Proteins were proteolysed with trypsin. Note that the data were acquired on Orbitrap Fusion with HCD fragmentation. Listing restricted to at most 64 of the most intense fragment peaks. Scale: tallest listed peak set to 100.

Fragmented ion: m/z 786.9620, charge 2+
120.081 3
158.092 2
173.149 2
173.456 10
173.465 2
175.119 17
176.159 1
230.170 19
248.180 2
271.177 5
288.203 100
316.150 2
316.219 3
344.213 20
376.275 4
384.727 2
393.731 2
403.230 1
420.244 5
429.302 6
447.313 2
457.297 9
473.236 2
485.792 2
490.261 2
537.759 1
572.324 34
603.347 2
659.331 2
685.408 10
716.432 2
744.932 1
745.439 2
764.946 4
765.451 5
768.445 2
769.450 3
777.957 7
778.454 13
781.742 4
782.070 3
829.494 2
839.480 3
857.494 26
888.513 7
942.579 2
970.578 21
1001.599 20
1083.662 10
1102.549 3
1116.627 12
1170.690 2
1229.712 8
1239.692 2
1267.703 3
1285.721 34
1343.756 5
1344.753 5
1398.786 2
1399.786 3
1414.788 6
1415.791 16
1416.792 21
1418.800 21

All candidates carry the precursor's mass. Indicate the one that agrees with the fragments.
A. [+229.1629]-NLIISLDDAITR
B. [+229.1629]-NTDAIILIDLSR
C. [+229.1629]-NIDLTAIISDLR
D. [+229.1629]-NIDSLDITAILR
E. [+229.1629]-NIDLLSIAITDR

C, i.e. [+229.1629]-NIDLTAIISDLR. Matched b and y ions by option: 6 for A, 10 for B, 19 for C, 10 for D and 10 for E.

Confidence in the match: near certain
Peak identities: 288.203: y(2), 572.324: b(3), 1285.721: b(10), 857.494: b(6), 970.578: b(7), 1001.599: y(9), 344.213: b(1), 230.170: whole tag, 175.119: y(1), 778.454: precursor-NH3²⁺, 1116.627: y(10), 685.408: b(4), 1083.662: b(8), 457.297: b(2), 1229.712: y(11), 888.513: y(8), 777.957: precursor-H2O²⁺, 429.302: a(2), 271.177: y(2)-NH3, 1267.703: b(10)-H2O, 839.480: b(6)-H2O, 316.219: a(1), 769.450: y(7)-H2O, 158.092: y(1)-NH3, 716.432: y(6), 768.445: b(5)-H2O, 1170.690: b(9), 473.236: y(4)-NH3, 603.347: y(5), 316.150: int(ISD), 490.261: y(4), 942.579: a(7), 829.494: a(6), 403.230: y(3)